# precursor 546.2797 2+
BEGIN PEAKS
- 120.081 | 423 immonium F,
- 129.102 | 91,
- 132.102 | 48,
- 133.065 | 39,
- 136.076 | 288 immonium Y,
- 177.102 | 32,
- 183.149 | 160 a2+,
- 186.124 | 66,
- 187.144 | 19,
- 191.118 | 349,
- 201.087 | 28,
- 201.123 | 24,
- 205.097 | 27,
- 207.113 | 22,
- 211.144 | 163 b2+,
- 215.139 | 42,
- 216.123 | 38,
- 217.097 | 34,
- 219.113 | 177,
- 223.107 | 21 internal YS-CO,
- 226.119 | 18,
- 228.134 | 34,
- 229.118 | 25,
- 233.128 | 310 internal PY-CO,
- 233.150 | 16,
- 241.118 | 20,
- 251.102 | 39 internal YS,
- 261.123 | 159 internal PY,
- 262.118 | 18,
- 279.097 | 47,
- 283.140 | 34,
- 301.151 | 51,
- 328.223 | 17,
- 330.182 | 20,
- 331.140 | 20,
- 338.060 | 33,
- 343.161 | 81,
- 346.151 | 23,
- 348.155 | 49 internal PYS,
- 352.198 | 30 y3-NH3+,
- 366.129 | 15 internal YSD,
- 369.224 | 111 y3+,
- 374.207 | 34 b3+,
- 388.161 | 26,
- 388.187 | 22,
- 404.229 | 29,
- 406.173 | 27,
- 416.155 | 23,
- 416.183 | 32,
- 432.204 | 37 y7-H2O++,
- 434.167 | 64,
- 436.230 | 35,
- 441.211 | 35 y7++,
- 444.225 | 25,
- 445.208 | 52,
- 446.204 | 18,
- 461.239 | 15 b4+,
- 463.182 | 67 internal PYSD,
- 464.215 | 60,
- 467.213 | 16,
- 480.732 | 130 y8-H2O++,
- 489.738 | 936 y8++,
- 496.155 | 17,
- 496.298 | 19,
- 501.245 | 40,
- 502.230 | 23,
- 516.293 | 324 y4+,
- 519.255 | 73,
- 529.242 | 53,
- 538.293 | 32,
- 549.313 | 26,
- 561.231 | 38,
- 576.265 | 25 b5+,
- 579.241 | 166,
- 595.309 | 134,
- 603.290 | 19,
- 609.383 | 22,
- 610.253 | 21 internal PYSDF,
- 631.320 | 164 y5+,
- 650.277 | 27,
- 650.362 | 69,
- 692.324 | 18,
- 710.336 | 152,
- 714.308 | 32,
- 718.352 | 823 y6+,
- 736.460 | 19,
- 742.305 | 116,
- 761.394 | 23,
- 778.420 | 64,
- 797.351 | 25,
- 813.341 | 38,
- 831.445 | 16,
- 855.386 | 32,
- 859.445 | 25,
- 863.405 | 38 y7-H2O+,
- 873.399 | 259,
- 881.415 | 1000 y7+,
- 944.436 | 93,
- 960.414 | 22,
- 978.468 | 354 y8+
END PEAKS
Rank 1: LPYSDFPRP
Conf.: near certain, 99%
PTMs: none
Molecular formula: C52H74N12O14
Monoisotopic mass: 1090.5447 Da
Precursor mass error: +0.1 ppm
Backbone bonds with an ion: 6 of 8
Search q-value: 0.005
Source protein: Large ribosomal subunit protein uL4m (MRPL4, Q9BYD3)
Position in protein: 288-296
Protein's organism: Homo sapiens
Order not shown by the fragments: P7-P9

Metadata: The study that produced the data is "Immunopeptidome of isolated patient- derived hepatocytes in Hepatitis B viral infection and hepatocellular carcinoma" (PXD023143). Biological source: Homo sapiens. Experimental condition: extract: HLA-I bound peptides (immunoprecipitation). Digestion protocol: none (no protease). The instrument in this experiment was Orbitrap Fusion Lumos; ions were fragmented by HCD.